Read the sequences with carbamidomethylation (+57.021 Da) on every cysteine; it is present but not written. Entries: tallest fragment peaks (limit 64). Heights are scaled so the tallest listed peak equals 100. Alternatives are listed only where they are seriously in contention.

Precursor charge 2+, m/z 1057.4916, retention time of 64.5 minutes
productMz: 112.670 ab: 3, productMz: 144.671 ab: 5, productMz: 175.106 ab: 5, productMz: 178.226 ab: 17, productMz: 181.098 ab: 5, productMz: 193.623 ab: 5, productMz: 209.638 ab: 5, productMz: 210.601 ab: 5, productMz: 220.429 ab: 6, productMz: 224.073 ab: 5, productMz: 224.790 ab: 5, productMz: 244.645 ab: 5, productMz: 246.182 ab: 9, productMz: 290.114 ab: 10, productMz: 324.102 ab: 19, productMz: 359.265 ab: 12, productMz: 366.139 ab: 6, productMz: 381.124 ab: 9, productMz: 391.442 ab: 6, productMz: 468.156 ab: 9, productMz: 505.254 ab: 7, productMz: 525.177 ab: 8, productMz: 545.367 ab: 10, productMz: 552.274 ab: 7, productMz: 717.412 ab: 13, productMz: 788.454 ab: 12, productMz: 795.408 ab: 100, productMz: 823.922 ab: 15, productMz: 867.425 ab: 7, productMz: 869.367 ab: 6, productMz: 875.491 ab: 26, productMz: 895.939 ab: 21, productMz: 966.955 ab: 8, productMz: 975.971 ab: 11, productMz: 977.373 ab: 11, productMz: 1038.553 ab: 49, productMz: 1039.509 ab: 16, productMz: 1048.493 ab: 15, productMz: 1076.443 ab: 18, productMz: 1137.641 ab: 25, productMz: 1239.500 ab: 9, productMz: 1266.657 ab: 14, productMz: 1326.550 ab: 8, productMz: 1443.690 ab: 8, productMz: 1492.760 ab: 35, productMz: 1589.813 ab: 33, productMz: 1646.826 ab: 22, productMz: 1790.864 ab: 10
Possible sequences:
1) YCGSGPPEEVYSAGDSVLVK, probability 0.99
Calculated mass: 2112.9674 Da
Error: +0.6 ppm
Cleavages seen: 15 of 19
Protein's organism: Mus musculus
Peak assignments:
246.182,y(2)
324.102,b(2)
359.265,y(3)
381.124,b(3)
468.156,b(4)
525.177,b(5)
545.367,y(5)
717.412,y(7)
788.454,y(8)
795.408,y(15)++
823.922,y(16)++
867.425,y(17)++
875.491,y(9)
895.939,y(18)++
966.955,y(19)-H2O++
975.971,y(19)++
977.373,b(9)
1038.553,y(10)
1048.493,parent-H2O++
1076.443,b(10)
1239.500,b(11)
1266.657,y(12)
1326.550,b(12)
1492.760,y(14)
1589.813,y(15)
1646.826,y(16)
1790.864,y(18)

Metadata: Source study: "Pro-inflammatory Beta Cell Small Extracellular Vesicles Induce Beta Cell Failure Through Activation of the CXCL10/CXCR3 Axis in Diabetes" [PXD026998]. Sampled organism(s): Mus musculus. Protease: trypsin. Setup: Orbitrap Fusion Lumos, HCD.